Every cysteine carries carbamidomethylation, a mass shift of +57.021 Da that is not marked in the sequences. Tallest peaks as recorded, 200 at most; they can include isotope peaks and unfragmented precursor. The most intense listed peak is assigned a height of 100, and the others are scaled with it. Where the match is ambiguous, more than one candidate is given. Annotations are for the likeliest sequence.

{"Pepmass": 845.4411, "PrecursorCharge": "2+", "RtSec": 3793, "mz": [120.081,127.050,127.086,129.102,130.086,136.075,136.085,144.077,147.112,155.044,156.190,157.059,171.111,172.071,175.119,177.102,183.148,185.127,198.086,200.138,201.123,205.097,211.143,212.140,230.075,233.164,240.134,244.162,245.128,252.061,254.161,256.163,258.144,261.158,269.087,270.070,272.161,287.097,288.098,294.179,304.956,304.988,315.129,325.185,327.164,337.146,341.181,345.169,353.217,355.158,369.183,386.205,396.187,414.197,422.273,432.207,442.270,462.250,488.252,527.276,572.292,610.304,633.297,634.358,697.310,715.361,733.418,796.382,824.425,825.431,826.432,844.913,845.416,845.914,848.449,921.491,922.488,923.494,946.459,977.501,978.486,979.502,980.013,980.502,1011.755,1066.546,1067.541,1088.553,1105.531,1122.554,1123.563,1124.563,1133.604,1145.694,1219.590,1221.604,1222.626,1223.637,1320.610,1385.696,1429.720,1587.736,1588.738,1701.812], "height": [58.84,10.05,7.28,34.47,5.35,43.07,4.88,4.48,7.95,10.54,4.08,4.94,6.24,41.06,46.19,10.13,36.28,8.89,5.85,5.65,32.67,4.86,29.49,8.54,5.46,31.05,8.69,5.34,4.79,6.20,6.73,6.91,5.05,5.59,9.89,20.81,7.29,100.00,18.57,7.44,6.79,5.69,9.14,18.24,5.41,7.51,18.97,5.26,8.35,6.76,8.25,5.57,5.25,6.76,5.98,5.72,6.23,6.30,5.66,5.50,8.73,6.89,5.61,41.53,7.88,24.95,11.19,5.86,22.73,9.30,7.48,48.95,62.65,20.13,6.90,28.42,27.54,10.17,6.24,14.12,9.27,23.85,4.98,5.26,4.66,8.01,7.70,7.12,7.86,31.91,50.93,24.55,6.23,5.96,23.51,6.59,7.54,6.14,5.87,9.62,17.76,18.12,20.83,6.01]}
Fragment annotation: 147.112 -> y1, 294.179 -> y2, 422.273 -> y3, 634.358 -> y5, 733.418 -> y6, 848.449 -> y7, 977.501 -> y8, 1105.531 -> y9, 1219.590 -> y10, 610.304 -> y10 2+, 1429.720 -> y12, 715.361 -> y12 2+, 261.158 -> b2, 129.102 -> y1-H2O, 130.086 -> y1-NH3, 824.425 -> b7-H2O, 233.164 -> a2, 325.185 -> internal PLN, 341.181 -> internal PDK, 697.310 -> internal PLNQED, 120.081 -> imm(F), 825.431 -> b7-H2O isotope, 826.432 -> b7-H2O 2nd isotope
Putative peptide: LFPLNQEDVPDKFK (almost certain)
Mods: none
Calculated monoisotopic mass: 1688.8774 Da
Precursor mass error: -5.8 ppm
Cleavages seen: 10 of 13
From protein: Translation initiation factor eIF2B subunit alpha (Eif2b1, Q99LC8)
Residues: 238-251
Organism: Mus musculus
Residues whose order the peaks leave open: L1-F2, P3-L4, P10-D11

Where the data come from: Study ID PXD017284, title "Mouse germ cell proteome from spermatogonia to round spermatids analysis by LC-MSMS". The sample material stems from Mus musculus. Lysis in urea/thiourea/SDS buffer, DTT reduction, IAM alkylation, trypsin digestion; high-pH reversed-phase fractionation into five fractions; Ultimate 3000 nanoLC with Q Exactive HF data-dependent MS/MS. Conditions of this sample: material: male germ cells; fraction: fraction 3. Protease used: trypsin. Data were collected with HCD fragmentation on Q Exactive HF.